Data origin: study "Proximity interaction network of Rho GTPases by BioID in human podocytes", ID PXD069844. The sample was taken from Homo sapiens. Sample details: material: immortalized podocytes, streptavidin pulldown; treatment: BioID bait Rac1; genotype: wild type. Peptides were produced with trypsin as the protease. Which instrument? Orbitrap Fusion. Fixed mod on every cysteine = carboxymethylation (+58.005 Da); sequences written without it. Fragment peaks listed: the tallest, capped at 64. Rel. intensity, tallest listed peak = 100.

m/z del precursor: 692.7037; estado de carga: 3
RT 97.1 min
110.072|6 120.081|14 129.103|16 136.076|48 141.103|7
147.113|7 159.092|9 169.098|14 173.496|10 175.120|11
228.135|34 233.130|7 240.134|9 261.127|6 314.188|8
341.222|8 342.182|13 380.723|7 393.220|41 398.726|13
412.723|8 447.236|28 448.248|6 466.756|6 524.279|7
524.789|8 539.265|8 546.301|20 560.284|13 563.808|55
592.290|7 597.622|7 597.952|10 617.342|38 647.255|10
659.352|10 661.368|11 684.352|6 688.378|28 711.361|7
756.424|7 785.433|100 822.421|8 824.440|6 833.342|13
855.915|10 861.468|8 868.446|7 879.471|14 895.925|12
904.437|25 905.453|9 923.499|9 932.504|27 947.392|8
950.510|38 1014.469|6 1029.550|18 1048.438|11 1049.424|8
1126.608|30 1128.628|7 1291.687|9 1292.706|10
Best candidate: INLAAATHSAPPFPAAVGSQR - 99%
Formula: C92H146N28O27 | Theoretical neutral mass: 2075.0912 Da | Precursor mass error: -0.9 ppm | Intensity explained: 61% | Backbone bonds with an ion: 13 of 20 | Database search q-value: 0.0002 | Order taken from the database: I1-N2, A4-T7, H8-S9, G18-Q20
Labelled peaks:
110.072|6[Imm-H] 120.081|14[Imm-F] 129.103|16[unassigned] 136.076|48[unassigned] 141.103|7[int(AP-CO)]
147.113|7[unassigned] 159.092|9[unassigned] 169.098|14[int(AP)] 173.496|10[unassigned] 175.120|11[y1]
228.135|34[b2] 233.130|7[unassigned] 240.134|9[int(PAA)] 261.127|6[unassigned] 314.188|8[unassigned]
341.222|8[b3] 342.182|13[int(PPF)] 380.723|7[unassigned] 393.220|41[y8++] 398.726|13[unassigned]
412.723|8[unassigned] 447.236|28[y4] 448.248|6[unassigned] 466.756|6[y9++] 524.279|7[b11++]
524.789|8[unassigned] 539.265|8[unassigned] 546.301|20[y5] 560.284|13[unassigned] 563.808|55[y11++]
592.290|7[unassigned] 597.622|7[unassigned] 597.952|10[unassigned] 617.342|38[y6] 647.255|10[unassigned]
659.352|10[unassigned] 661.368|11[unassigned] 684.352|6[unassigned] 688.378|28[y7] 711.361|7[y14++]
756.424|7[unassigned] 785.433|100[y8] 822.421|8[unassigned] 824.440|6[unassigned] 833.342|13[unassigned]
855.915|10[unassigned] 861.468|8[b9-H2O] 868.446|7[y18++] 879.471|14[b9] 895.925|12[unassigned]
904.437|25[unassigned] 905.453|9[unassigned] 923.499|9[unassigned] 932.504|27[y9] 947.392|8[unassigned]
950.510|38[b10] 1014.469|6[unassigned] 1029.550|18[y10] 1048.438|11[unassigned] 1049.424|8[unassigned]
1126.608|30[y11] 1128.628|7[unassigned] 1291.687|9[b13] 1292.706|10[unassigned]